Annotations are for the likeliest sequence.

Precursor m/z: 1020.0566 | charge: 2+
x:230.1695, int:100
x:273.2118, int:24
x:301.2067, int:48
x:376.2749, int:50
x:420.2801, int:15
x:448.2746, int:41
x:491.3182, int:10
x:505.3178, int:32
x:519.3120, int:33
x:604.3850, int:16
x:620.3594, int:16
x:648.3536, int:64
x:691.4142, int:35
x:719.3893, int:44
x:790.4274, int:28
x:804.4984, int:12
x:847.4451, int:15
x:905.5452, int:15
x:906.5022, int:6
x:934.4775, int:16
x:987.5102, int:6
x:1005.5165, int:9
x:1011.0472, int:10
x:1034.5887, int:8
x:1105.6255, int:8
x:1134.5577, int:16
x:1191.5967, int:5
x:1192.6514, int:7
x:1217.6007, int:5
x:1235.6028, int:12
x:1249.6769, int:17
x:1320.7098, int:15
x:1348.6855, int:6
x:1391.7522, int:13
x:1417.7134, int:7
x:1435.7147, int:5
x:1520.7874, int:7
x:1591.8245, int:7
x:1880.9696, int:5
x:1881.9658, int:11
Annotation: 376.27 (y1) | 505.32 (y2) | 604.39 (y3) | 691.41 (y4) | 804.50 (y5) | 905.55 (y6) | 1034.59 (y7) | 1105.63 (y8) | 1192.65 (y9) | 1249.68 (y10) | 1320.71 (y11) | 1391.75 (y12) | 1520.79 (y13) | 1591.82 (y14) | 301.21 (b1) | 448.27 (b2) | 519.31 (b3) | 648.35 (b4) | 719.39 (b5) | 790.43 (b6) | 847.45 (b7) | 934.48 (b8) | 1005.52 (b9) | 1134.56 (b10) | 1235.60 (b11) | 1348.69 (b12) | 1435.71 (b13) | 987.51 (b9-18) | 1217.60 (b11-18) | 1417.71 (b13-18) | 273.21 (a1) | 420.28 (a2) | 491.32 (a3) | 620.36 (a4) | 1011.05 (precursor-18(2+)) | 230.17 (intact tag)
Candidates, best first:
1. [TMT6plex]-AFAEAAGSAETLSVEK[TMT6plex] | high
Molecular formula: C84[13C]8H149N19[15N]2O30 | Calculated monoisotopic mass: 2038.0988 Da | Precursor mass error: -0.1 ppm | Explained intensity: 97% | Bond coverage: 15 of 15 | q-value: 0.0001 | Protein match: 1-phosphatidylinositol 4,5-bisphosphate phosphodiesterase delta-1 (Plcd1, Q8R3B1) | Residues: 217-232 | Taxon: Mus musculus | Order not shown by the fragments: none

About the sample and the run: Species listed for the study: Homo sapiens and Mus musculus. Sample conditions: method: TMT isobaric labelling, high pH reversed-phase fractionation, nanoLC-MS/MS DDA; fraction: fraction 11. Proteolysis: trypsin. The data were collected using HCD fragmentation.